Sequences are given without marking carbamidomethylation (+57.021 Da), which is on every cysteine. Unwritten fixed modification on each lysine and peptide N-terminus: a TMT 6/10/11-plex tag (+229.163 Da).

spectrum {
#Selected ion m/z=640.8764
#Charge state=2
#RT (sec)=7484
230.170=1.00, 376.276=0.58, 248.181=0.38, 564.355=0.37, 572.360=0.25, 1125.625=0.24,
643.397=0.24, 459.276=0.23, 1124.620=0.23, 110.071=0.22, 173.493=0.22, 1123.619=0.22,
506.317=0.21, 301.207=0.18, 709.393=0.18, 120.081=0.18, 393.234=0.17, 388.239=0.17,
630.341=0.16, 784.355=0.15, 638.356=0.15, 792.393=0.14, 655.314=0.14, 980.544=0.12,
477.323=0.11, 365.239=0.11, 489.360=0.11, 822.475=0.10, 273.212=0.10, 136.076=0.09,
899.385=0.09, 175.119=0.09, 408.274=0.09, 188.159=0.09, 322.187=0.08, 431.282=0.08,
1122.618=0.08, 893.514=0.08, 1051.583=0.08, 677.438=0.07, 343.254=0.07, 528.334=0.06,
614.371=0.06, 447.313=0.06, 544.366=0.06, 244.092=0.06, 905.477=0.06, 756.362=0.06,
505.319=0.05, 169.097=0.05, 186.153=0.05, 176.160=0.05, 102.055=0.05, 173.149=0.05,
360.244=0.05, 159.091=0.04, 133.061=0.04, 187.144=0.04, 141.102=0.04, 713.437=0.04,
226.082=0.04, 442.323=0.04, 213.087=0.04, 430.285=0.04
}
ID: ASAWM(+15.99)LK - 0.98
Mods: oxidation on M5 | Elemental formula: C53[13C]8H99N11[15N]2O14S | Monoisotopic mass: 1279.7364 Da | Precursor error: +1.4 ppm | Matched intensity: 35% | Bonds covered: 5 of 6 | Neutral mass: 1279.738 Da
Ions assigned: y1 = 376.28, y2 = 489.36, y4 = 822.48, y5 = 893.51, y6 = 980.54, b1 = 301.21, b2 = 388.24, b3 = 459.28, b5 = 792.39, b6 = 905.48, a1 = 273.21, a2 = 360.24, a3 = 431.28, Imm-W = 159.09, whole tag = 230.17

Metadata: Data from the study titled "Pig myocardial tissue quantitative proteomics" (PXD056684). Source organism: Sus scrofa domesticus. The sample: strain: Large White; material: myocardial tissue. Proteolytic enzyme: trypsin. Instrument used: Orbitrap Fusion. Fragmentation used: HCD.